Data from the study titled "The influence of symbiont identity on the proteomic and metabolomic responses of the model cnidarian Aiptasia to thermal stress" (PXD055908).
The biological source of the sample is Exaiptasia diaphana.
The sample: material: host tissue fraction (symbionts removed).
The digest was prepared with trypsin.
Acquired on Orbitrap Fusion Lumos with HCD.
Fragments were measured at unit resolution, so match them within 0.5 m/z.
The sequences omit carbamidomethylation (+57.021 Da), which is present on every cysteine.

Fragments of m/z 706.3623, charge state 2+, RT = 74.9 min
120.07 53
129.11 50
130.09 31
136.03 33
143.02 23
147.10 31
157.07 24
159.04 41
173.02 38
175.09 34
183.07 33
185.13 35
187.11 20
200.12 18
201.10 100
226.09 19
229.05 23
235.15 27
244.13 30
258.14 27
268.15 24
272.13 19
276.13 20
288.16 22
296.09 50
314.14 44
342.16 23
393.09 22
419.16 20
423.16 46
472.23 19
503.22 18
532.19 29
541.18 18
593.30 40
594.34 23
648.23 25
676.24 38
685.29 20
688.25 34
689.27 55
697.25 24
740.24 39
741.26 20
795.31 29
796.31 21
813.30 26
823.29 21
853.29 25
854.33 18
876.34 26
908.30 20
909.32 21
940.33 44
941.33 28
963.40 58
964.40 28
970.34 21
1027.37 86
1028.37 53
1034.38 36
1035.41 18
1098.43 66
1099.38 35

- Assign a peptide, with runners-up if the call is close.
  1) EALASSLM(+15.99)GIFEK, probability 99%

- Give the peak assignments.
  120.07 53 imm. F
129.11 50 y(1)-H2O+
130.09 31 none
136.03 33 none
143.02 23 none
147.10 31 y(1)+
157.07 24 none
159.04 41 none
173.02 38 a(2)+
175.09 34 none
183.07 33 b(2)-H2O+
185.13 35 none
187.11 20 none
200.12 18 none
201.10 100 b(2)+
226.09 19 none
229.05 23 none
235.15 27 none
244.13 30 none
258.14 27 y(2)-H2O+
268.15 24 none
272.13 19 none
276.13 20 y(2)+
288.16 22 none
296.09 50 b(3)-H2O+
314.14 44 b(3)+
342.16 23 none
393.09 22 none
419.16 20 none
423.16 46 y(3)+
472.23 19 b(5)+
503.22 18 none
532.19 29 none
541.18 18 b(6)-H2O+
593.30 40 y(5)+
594.34 23 none
648.23 25 none
676.24 38 none
685.29 20 none
688.25 34 none
689.27 55 none
697.25 24 precursor-H2O++
740.24 39 y(6)+
741.26 20 y(6)+ isotope
795.31 29 none
796.31 21 none
813.30 26 none
823.29 21 none
853.29 25 y(7)+
854.33 18 none
876.34 26 b(9)+
908.30 20 none
909.32 21 none
940.33 44 y(8)+
941.33 28 y(8)+ isotope
963.40 58 none
964.40 28 none
970.34 21 none
1027.37 86 y(9)+
1028.37 53 y(9)+ isotope
1034.38 36 none
1035.41 18 none
1098.43 66 y(10)+
1099.38 35 y(10)+ isotope

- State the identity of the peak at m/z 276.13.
  The ion y(2)+ accounts for m/z 276.13: the last 2 residues (EK), charge 1+.

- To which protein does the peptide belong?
  Rab GDP dissociation inhibitor (A0A913XNJ2), residues 134 to 146.

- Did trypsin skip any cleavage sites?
  There are none.